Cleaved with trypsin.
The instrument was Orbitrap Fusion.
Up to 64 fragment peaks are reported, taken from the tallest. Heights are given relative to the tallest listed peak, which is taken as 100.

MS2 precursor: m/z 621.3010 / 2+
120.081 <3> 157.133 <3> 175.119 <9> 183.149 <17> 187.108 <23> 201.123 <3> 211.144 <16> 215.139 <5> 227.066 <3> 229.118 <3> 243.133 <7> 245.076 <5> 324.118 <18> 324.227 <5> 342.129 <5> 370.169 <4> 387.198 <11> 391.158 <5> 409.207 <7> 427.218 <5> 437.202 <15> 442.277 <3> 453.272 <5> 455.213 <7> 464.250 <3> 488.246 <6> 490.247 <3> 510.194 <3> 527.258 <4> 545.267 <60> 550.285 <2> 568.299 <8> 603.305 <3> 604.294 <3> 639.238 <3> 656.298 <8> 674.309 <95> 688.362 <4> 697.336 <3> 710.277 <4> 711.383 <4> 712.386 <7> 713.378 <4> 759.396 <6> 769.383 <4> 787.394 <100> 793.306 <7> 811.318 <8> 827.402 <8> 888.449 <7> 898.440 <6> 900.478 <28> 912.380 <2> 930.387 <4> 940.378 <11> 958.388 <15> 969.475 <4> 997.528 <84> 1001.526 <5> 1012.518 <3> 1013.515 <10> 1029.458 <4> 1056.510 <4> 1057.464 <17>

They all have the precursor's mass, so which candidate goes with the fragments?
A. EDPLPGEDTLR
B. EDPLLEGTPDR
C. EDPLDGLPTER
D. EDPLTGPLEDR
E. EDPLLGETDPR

B fits best. Tally of matched b and y ions: 7 for A, 13 for B, 7 for C, 7 for D and 11 for E.

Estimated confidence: 0.90
Explained peaks: y1 (175.119), y3 (387.198), y4 (488.246), y5 (545.267), y6 (674.309), y7 (787.394), y8 (900.478), y9 (997.528), b2 (245.076), b3 (342.129), b4 (455.213), b5 (568.299), b6 (697.336), y3-NH3 (370.169), y5-H2O (527.258), y6-H2O (656.298), y7-H2O (769.383), b2-H2O (227.066), b3-H2O (324.118), b4-H2O (437.202), b5-H2O (550.285), a4 (427.218), int PL-CO (183.149), int PL (211.144), int LE-CO (215.139), int LE (243.133), int PLL (324.227), int PLLE (453.272)